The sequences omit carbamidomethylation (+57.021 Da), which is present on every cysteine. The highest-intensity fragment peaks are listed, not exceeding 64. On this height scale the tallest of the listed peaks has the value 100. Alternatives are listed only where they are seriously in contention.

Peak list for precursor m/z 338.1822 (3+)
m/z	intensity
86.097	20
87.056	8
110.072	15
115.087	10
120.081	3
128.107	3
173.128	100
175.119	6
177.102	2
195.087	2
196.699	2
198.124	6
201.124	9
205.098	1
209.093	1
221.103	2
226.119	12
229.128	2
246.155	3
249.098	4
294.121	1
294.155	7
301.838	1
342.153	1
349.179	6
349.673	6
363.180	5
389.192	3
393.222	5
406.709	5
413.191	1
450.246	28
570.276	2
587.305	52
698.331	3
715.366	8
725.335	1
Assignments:
a2 173.128
y5 587.305
y4 450.246
Imm-L/I 86.097
Imm-H 110.072
int. PQ 226.119
b2 201.124
y6 715.366
y5(2+) 294.155
y6-NH3(2+) 349.673
y1 175.119
int. PQ-CO 198.124
y7(2+) 406.709
int. PQH 363.180
y3 393.222
y2 246.155
y6-NH3 698.331
Imm-F 120.081
int. GF-CO 177.102
int. HG 195.087
y5-NH3 570.276
y2-NH3 229.128
int. HGFA 413.191
int. GF 205.098
Assignment: SLPQHGFAR
P(correct): 0.99
Modifications: none | Theoretical neutral mass: 1011.5250 Da | Error: -0.2 ppm | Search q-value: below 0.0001 | From protein: Glucose-6-phosphate 1-epimerase (SMACR_04833, A0A8S8ZRA4) | Neutral mass: 1011.525 Da | Order taken from the database: S1-L2

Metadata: In terms of species, the sample is from Sordaria macrospora. Experimental condition: strain: R19027 (wild type); genotype: wild type; genome: PRJNA391581; material: mycelium; time: 7 days; medium: BMM liquid medium; method: trypsin digestion, pH 8. The proteins underwent trypsin digestion.